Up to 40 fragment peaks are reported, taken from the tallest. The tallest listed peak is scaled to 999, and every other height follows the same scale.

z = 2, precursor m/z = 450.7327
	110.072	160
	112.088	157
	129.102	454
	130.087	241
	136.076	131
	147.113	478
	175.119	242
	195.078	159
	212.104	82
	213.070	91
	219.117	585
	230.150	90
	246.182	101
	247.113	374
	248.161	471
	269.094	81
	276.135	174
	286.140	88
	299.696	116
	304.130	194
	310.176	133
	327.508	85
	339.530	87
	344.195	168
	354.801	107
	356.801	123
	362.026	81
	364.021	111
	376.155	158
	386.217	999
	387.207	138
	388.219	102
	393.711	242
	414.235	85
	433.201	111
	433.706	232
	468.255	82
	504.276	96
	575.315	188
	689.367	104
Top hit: NPNAQQTK (99%)
Chemical formula: C36H61N13O14; Calculated mass: 899.4461 Da; Intensity explained: 33%; Bond coverage: 6 of 7; Species: Homo sapiens; Observed mass: 899.451 Da; Stretches of unproven order: none
Peak annotations: y(1)-18 (129.102) | y(1)-17 (130.087) | y(1) (147.113) | b(2)-17 (195.078) | b(2) (212.104) | y(2)-18 (230.150) | y(2) (248.161) | y(7)^2 (393.711) | y(4) (504.276) | y(5) (575.315) | y(6) (689.367)

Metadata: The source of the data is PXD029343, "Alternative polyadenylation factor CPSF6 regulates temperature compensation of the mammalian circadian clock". Species sampled: Homo sapiens. Experimental condition: strain: U-2 OS; material: cells. The protease used was trypsin. Instrument: Q Exactive HF (fragmentation by HCD).